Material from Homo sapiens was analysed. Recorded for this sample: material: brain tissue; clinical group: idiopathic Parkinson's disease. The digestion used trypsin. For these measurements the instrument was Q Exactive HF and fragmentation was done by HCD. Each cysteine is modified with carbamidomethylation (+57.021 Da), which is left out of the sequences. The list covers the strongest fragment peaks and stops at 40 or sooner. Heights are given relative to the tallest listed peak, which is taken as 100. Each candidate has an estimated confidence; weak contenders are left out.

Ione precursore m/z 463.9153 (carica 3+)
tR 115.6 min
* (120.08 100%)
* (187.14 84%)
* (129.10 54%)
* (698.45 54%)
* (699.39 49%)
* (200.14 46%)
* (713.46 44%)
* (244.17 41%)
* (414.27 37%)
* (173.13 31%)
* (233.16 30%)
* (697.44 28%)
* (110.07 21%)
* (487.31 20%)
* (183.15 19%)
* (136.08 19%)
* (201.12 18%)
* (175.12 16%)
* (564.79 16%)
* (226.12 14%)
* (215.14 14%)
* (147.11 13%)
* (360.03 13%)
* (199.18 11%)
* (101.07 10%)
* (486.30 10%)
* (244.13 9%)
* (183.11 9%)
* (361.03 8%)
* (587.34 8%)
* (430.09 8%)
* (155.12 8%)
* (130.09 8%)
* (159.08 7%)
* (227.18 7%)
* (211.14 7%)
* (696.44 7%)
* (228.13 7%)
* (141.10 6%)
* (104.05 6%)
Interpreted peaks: y1 +K at 147.11, y2 +P at 244.17, y5 +ETI at 587.34, b2 +SI at 201.12, y1-H2O at 129.10, y1-NH3 at 130.09, b2-H2O at 183.11, a2 at 173.13, imm Q at 101.07, imm M at 104.05
Likeliest peptide: SIMTEQLETIPK
Assignment confidence: very likely
Modified residues: none | Calculated mass: 1388.7221 Da | Error: +1.4 ppm | Cleavages seen: 4 of 11 | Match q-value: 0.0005 | Measured neutral mass: 1388.724 Da | Stretches of unproven order: S1-I2, M3-L7, E8-I10